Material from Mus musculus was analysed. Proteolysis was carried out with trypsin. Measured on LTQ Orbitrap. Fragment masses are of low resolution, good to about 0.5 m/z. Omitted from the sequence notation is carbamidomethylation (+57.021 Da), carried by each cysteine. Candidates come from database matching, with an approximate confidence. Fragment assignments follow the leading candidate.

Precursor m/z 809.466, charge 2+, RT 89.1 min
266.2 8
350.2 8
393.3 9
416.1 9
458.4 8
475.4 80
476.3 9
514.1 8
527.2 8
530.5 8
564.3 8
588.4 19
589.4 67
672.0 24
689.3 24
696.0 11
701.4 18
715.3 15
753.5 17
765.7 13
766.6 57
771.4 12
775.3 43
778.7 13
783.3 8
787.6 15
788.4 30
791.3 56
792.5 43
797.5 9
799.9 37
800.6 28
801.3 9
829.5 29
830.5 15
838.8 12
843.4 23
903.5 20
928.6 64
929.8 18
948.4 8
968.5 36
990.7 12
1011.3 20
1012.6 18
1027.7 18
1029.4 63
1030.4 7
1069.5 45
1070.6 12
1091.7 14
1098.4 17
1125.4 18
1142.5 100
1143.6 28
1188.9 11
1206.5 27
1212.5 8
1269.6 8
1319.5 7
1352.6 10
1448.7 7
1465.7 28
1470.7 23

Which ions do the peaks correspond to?
y2 (266.2), y5 (589.4), y6 (775.3), y7 (903.5), y8 (990.7), y9 (1091.7), y10 (1206.5), y11 (1319.5), b5 (527.2), b7 (715.3), b8 (843.4), b9 (1029.4), b12 (1352.6), b13 (1465.7), b9-H2O (1011.3), b13-NH3 (1448.7), prec-H2O(2+) (800.6), b9+i (1030.4)

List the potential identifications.
VAQLDTSQWPLLLK[Label:13C(6)] (prob. 0.98)

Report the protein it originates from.
H/ACA ribonucleoprotein complex subunit DKC1 (Dkc1, Q9ESX5), residues 44 to 57.

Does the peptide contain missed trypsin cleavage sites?
Zero missed sites.